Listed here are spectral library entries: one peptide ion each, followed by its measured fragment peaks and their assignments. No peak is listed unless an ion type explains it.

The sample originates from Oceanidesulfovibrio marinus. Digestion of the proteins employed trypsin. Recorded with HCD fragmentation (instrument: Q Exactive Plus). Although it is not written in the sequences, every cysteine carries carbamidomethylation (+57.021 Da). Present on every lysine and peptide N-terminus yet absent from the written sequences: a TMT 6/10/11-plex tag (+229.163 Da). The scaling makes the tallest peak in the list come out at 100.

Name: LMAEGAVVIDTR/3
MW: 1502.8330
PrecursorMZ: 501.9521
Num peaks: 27
102.055 12 imm. E
104.053 4 imm. M
143.118 14 int. AV-CO
158.092 6 y1-NH3
171.112 6 int. AV
171.149 12 int. VV-CO
175.119 49 y1
199.144 4 int. VV
201.087 4 int. AE
217.081 5 int. DT
228.134 4 int. GAV
230.170 19 intact tag
259.139 3 y2-NH3
276.166 100 y2
315.259 4 a1
343.253 11 b1
391.193 20 y3
474.294 12 b2
504.276 36 y4
545.331 19 b3
603.345 49 y5
674.373 10 b4
702.413 14 y6
731.395 45 b5
802.432 53 b6
830.471 5 y8
901.500 11 b7
Reliability: very high, 99%

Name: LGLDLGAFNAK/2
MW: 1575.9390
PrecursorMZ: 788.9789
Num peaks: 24
120.081 23 imm. F
230.170 100 intact tag
315.259 18 a1
343.254 36 b1
376.275 58 y1
400.275 13 b2
447.313 14 y2
485.364 5 a3
513.359 11 b3
561.355 17 y3
628.386 61 b4
708.425 11 y4
741.471 11 b5
779.462 6 y5
779.974 9 precursor-H2O++
780.468 22 precursor-NH3++
798.491 8 b6
836.483 16 y6
869.529 9 b7
949.566 29 y7
1016.600 5 b8
1064.598 8 y8
1130.642 6 b9
1234.702 13 y10
Reliability: very high, 99%

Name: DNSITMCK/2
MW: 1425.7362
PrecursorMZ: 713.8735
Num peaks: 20
230.170 100 intact tag
345.197 37 b1
376.275 33 y1
431.241 5 a2
459.240 13 b2
518.272 6 a3
536.305 22 y2
546.271 24 b3
631.362 9 a4
659.356 26 b4
667.346 16 y3
704.867 21 precursor-H2O++
705.364 38 precursor-NH3++
742.391 3 b5-H2O
760.404 16 b5
768.394 36 y4
881.479 12 y5
891.448 9 b6
968.510 9 y6
1082.552 18 y7
Reliability: very high, 99%